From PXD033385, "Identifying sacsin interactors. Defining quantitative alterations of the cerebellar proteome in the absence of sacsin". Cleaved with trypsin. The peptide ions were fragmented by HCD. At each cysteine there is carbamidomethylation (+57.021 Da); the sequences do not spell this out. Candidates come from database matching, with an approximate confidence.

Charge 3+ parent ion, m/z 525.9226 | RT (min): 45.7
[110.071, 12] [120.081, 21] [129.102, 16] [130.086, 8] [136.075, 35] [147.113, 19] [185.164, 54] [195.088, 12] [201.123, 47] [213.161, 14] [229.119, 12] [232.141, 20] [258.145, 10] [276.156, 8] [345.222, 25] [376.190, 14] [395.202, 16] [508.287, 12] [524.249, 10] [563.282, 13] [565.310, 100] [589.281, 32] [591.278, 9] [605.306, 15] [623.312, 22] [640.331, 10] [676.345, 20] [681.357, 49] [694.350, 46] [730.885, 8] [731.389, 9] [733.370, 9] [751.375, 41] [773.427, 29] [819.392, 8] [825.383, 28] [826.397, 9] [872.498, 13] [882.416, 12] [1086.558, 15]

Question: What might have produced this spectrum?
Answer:
- DLGHTVQMEGYLGR, probability 99%

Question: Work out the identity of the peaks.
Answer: imm(H) = 110.071, imm(Y) = 136.075, GH internal = 195.088, a2 = 201.123, b2 = 229.119, y2 = 232.141, a3 = 258.145, y3 = 345.222, b7++ = 376.190, GHTV internal = 395.202, y4 = 508.287, b5 = 524.249, y5 = 565.310, b6-H2O = 605.306, b6 = 623.312, y6-H2O = 676.345, y6 = 694.350, b7-H2O = 733.370, b7 = 751.375, y7 = 825.383, b8 = 882.416

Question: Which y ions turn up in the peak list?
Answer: y2, y3, y4, y5, y6 and y7.

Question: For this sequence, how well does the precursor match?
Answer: Theoretical m/z 525.9243; mass error -3.3 ppm.

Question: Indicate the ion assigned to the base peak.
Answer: Ion: y5. m/z: 565.310. Corresponds to the last 5 residues (GYLGR), charge 1+.